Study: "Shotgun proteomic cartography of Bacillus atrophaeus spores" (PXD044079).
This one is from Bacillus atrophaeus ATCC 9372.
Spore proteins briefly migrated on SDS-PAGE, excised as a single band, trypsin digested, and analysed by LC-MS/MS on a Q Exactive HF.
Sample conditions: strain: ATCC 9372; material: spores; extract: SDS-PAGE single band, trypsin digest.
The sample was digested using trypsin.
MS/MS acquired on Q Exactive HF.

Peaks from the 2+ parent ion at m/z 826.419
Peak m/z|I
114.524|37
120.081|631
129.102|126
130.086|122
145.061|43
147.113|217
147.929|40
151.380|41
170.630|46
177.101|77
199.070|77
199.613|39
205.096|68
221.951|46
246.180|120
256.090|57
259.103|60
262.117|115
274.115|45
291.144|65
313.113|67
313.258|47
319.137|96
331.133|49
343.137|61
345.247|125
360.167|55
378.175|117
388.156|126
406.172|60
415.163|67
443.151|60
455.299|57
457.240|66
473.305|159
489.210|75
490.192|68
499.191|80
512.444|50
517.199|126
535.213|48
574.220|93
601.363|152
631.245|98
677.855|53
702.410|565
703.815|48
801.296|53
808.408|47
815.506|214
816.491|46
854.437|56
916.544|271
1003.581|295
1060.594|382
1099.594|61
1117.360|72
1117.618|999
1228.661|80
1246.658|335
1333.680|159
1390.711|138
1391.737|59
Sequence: GGFGSEGGSTITQQVVK, 99%
Monoisotopic mass: 1650.8213 Da
Intensity explained: 79%
Cleavages seen: 14 of 16
From protein: Peptidoglycan glycosyltransferase (Penicillin-binding proteins 1A and 1B) (BATR1942_09020, A0ABN3ZBA4)
Position in protein: 144-160
Neutral mass: 1650.823 Da
Order not shown by the fragments: G1-F3
Annotation: 147.113: y1 +K, 246.180: y2 +V, 345.247: y3 +V, 473.305: y4 +Q, 601.363: y5 +Q, 702.410: y6 +T, 815.506: y7 +I, 916.544: y8 +T, 1003.581: y9 +S, 1060.594: y10 +G, 1117.618: y11 +G, 1246.658: y12 +E, 1333.680: y13 +S, 1390.711: y14 +G, 262.117: b3 +GGF, 319.137: b4 +G, 406.172: b5 +S, 535.213: b6 +E, 129.102: y1-H2O, 130.086: y1-NH3, 1099.594: y11-H2O, 1228.661: y12-H2O, 388.156: b5-H2O, 517.199: b6-H2O, 574.220: b7-H2O, 631.245: b8-H2O, 291.144: a4, 378.175: a5, 145.061: internal GS, 177.101: internal GF-CO, 205.096: internal GF, 457.240: internal TQQV, 120.081: F immonium